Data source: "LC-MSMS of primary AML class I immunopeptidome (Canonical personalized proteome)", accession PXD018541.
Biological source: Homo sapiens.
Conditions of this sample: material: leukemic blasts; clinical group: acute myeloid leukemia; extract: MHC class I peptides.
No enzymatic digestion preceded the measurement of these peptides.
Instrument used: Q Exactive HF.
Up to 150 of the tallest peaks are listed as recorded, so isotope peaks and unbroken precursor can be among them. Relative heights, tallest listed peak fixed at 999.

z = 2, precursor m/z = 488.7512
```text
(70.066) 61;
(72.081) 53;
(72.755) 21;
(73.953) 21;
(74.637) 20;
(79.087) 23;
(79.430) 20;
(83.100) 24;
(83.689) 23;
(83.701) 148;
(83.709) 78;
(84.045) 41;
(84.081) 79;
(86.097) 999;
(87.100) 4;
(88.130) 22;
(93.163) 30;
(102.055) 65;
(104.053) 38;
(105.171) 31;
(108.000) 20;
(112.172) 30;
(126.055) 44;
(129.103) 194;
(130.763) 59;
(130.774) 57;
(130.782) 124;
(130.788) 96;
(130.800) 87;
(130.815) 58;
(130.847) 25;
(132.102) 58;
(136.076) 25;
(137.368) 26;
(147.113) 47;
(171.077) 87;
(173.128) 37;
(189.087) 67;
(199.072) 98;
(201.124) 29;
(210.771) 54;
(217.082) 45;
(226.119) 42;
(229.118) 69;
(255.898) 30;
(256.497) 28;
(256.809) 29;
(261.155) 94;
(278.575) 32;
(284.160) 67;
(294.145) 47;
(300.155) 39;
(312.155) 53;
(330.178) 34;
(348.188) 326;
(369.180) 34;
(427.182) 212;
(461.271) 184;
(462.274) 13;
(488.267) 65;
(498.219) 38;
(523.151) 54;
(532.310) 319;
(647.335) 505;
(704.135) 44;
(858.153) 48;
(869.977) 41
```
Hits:
#1 ESIDALSNK (confidence 0.99)
Modified residues: none
Explained intensity: 64%
Bond coverage: 7 of 8
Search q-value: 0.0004
Source protein: DNA polymerase kappa (POLK, Q9UBT6)
Protein positions: 714-722
Residues whose order the peaks leave open: E1-S2
Ion assignments:
ion	m/z
imm. E-H2O	84.045
imm. K-NH3	84.081
imm. L/I	86.097
imm. L/I iso1	87.100
a_1	102.055
y_1-H2O	129.103
y_1	147.113
int(SI-CO)	173.128
a_2	189.087
b_2-H2O	199.072
int(SI)	201.124
b_2	217.082
int(ID)	229.118
y_2	261.155
int(IDA)	300.155
b_3-H2O	312.155
y_3-H2O	330.178
y_3	348.188
b_4-H2O	427.182
y_4	461.271
y_4 iso1	462.274
b_5-H2O	498.219
y_5	532.310
y_6	647.335